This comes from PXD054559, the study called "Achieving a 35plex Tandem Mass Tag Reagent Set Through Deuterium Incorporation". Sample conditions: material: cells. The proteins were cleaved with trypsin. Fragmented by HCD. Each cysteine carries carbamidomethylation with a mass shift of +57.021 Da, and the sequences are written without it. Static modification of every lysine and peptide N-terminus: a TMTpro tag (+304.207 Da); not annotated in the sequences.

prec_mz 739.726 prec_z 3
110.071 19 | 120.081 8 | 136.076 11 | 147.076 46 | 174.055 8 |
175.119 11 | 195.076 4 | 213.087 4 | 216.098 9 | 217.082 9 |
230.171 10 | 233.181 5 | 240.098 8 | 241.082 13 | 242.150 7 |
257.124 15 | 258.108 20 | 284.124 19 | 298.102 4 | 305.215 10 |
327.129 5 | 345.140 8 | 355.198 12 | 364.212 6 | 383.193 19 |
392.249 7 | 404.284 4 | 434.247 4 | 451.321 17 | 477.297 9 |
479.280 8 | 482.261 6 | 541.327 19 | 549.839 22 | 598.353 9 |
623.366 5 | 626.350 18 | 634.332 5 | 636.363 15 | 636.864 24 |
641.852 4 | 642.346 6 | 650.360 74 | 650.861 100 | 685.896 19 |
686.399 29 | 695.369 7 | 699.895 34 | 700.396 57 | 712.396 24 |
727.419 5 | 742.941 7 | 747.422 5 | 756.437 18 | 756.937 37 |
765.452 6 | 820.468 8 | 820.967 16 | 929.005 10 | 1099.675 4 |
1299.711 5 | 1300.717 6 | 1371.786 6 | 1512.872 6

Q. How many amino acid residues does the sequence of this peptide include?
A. It has 15 residues.

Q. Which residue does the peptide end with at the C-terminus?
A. Glutamine, i.e. Q.

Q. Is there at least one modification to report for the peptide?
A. Yes. Modification list: dioxidation on W7.

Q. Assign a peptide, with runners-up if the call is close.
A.
* RHEILQW[+31.9898]VLQTDSQQ [probable]

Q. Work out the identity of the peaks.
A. [(110.071, "imm H"), (147.076, "y1"), (257.124, "y2-H2O"), (258.108, "y2-NH3"), (305.215, "tag ion"), (345.140, "y3-NH3"), (364.212, "b3²⁺"), (477.297, "b5²⁺"), (541.327, "b6²⁺"), (641.852, "b7-NH3²⁺"), (650.360, "b7²⁺"), (650.861, "b7²⁺ M+1"), (699.895, "b8²⁺"), (700.396, "b8²⁺ M+1"), (727.419, "b3"), (747.422, "b9-H2O²⁺"), (756.437, "b9²⁺"), (820.468, "b10²⁺"), (820.967, "b10²⁺ M+1"), (1299.711, "b7"), (1300.717, "b7 M+1")]

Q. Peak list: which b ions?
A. b3, b5, b6, b7, b8, b9 and b10.